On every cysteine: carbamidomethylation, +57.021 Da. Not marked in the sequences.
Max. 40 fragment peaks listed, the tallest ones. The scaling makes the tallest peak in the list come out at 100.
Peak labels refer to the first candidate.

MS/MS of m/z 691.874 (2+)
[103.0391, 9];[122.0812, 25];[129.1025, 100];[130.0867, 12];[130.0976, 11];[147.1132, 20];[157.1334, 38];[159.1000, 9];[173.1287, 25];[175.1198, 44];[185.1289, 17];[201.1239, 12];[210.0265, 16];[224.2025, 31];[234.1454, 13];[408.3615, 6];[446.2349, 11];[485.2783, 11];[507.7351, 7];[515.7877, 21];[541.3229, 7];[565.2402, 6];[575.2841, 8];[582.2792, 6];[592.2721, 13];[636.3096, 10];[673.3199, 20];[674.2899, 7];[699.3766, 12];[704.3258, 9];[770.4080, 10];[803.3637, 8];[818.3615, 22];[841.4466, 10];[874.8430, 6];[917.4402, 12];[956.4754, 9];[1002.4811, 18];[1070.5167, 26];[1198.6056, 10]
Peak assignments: 129.1025 y1-H2O+, 130.0867 y1-NH3+, 147.1132 y1+, 157.1334 a2+, 185.1289 b2+, 234.1454 y2+, 699.3766 y7+, 770.4080 y8+, 841.4466 y9+, 956.4754 y10+, 1070.5167 y11+, 1198.6056 y12+
Likeliest peptide: ALKNDAASAGHISK
Chance of being right: 0.99
Mods: none
Molecular formula: C58H99N19O20
Matched intensity: 41%
Backbone bonds with an ion: 8 of 13
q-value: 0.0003
Source protein: Cysteine--tRNA ligase (YNL247W, P53852)
Taxon: Saccharomyces cerevisiae

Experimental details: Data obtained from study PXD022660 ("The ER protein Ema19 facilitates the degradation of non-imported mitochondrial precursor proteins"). The study covers Chlamydomonas reinhardtii and Saccharomyces cerevisiae. Conditions of this sample: material: cell lysate; medium: full medium with 2% glucose; extract: GFP-Trap co-immunoprecipitation, on-bead tryptic digest. Digest: trypsin. Instrument: Q Exactive HF. Where isotope peaks gave a fragment's charge, it was converted to its singly charged m/z.